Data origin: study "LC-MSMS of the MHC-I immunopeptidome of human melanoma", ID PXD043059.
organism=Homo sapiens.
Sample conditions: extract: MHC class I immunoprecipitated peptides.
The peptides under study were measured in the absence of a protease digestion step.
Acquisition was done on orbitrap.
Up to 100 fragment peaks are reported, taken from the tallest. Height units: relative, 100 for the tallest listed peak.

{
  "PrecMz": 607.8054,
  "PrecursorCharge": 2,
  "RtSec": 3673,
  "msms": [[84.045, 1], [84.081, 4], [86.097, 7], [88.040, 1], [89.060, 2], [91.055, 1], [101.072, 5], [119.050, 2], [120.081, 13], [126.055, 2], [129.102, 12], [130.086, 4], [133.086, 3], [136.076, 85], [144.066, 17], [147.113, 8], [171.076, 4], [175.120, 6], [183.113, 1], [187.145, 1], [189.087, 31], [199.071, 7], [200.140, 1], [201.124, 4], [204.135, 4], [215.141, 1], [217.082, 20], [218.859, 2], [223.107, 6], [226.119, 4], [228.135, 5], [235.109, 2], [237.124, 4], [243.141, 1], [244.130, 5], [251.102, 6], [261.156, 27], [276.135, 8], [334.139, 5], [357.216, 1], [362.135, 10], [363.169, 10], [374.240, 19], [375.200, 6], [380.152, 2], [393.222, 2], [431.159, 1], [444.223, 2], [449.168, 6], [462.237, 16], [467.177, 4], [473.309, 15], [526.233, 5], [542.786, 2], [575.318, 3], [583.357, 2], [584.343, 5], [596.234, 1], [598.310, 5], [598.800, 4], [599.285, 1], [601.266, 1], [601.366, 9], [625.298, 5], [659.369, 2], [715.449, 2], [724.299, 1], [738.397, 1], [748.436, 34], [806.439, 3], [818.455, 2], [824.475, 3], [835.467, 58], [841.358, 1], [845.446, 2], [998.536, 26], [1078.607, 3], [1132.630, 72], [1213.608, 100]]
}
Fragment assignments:
147.113: y(1) +K
261.156: y(2) +N
374.240: y(3) +I
473.309: y(4) +V
601.366: y(5) +Q
748.436: y(6) +F
835.467: y(7) +S
998.536: y(8) +Y
217.082: b(2) +DT
467.177: b(4) +YS
129.102: y(1)-18
130.086: y(1)-17
244.130: y(2)-17
357.216: y(3)-17
584.343: y(5)-17
199.071: b(2)-18
362.135: b(3)-18
449.168: b(4)-18
596.234: b(5)-18
724.299: b(6)-18
88.040: a(1)
189.087: a(2)
598.800: precursor-18^2+
200.140: internal QV-28
223.107: internal YS-28
228.135: internal QV
235.109: internal SF
251.102: internal YS
276.135: internal FQ
363.169: internal SFQ
375.200: internal FQV
462.237: internal SFQV
526.233: internal YSFQ
84.045: imm Q-17
84.081: imm K-17
86.097: imm L/I
101.072: imm Q
120.081: imm F
136.076: imm Y
Leading candidate: DTYSFQVINK (high)
PTMs: none
Precursor error: -1.4 ppm
Explained intensity: 63%
Bond coverage: 8 of 9
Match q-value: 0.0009
Source protein: HEAT repeat-containing protein 1 (HEATR1, Q9H583)
Location: 1339-1348
Measured neutral mass: 1213.596 Da